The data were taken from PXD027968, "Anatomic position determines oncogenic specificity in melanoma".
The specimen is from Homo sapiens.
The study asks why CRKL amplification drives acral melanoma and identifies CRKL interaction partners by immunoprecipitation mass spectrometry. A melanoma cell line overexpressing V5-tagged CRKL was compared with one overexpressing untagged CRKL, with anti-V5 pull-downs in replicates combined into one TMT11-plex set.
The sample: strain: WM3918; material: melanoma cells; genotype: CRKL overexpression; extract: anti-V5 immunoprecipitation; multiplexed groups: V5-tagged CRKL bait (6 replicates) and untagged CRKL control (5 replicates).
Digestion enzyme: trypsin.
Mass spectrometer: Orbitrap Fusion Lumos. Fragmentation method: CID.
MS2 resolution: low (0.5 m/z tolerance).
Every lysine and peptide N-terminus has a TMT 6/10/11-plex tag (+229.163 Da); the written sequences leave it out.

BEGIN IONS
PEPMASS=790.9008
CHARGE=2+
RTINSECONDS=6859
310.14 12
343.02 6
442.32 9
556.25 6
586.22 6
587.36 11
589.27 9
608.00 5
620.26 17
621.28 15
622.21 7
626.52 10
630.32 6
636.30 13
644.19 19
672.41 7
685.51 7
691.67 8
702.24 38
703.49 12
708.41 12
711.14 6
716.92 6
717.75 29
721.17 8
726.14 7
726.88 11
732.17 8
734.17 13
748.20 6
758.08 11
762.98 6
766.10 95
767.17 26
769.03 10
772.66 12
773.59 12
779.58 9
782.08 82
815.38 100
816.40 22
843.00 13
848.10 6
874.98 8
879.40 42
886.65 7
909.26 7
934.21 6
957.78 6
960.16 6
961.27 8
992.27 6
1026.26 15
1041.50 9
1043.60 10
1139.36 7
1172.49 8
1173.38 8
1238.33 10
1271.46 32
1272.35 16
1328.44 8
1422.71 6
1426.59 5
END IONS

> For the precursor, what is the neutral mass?
First m/z − 1.00728, then × 2: 1579.787 Da.

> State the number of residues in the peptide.
12 residues.

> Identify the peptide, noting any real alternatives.
DMIILPEMVGSM[Oxidation], confident

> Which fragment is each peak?
310.14  y3+
589.27  b3+
702.24  b4+
748.20  y7-H2O+
766.10  y7+
767.17  y7+ isotope
782.08  precursor-H2O++
815.38  b5+
816.40  b5+ isotope
879.40  y8+
992.27  y9+
1041.50  b7+
1172.49  b8+
1271.46  b9+
1272.35  b9+ isotope
1328.44  b10+

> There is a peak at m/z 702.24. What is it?
That peak, m/z 702.24, is b4+: the first 4 residues (DMII), charge 1+.

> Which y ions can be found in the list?
y3, y7, y8 and y9.

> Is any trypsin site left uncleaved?
Missed sites: 0.